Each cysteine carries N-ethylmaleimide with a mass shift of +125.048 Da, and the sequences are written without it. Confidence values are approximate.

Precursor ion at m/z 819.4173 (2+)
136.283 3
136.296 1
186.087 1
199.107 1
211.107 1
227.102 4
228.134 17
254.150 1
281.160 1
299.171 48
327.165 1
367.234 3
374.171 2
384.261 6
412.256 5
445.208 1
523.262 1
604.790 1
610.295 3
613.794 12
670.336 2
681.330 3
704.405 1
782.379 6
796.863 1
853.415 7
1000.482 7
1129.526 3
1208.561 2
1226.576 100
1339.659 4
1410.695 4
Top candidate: INALPEFATASANYR
ID confidence: very strong
Modifications: none
Molecular formula: C73H112N20O23
Calculated monoisotopic mass: 1636.8209 Da
Explained intensity: 95%
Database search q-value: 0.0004
Residues whose order the peaks leave open: I1-N2, A12-R15
Marked peaks: 186.087 -> internal NA, 199.107 -> internal PE-CO, 211.107 -> b2-NH3, 227.102 -> internal PE, 228.134 -> b2, 281.160 -> b3-H2O, 299.171 -> b3, 374.171 -> internal PEF, 384.261 -> a4, 412.256 -> b4, 445.208 -> internal PEFA, 523.262 -> y4, 604.790 -> y11-H2O²⁺, 610.295 -> y5, 613.794 -> y11²⁺, 670.336 -> y12²⁺, 681.330 -> y6, 782.379 -> y7, 853.415 -> y8, 1000.482 -> y9, 1129.526 -> y10, 1208.561 -> y11-H2O, 1226.576 -> y11, 1339.659 -> y12, 1410.695 -> y13

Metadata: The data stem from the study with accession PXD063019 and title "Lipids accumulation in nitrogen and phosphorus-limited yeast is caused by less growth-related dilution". The study covers Yarrowia lipolytica and Rhodotorula toruloides. Recorded for this sample: strain: IFO0880; material: cells; method: label-free data-dependent acquisition, Orbitrap Fusion Lumos. Protein digestion was performed with trypsin. How were the ions fragmented? By HCD.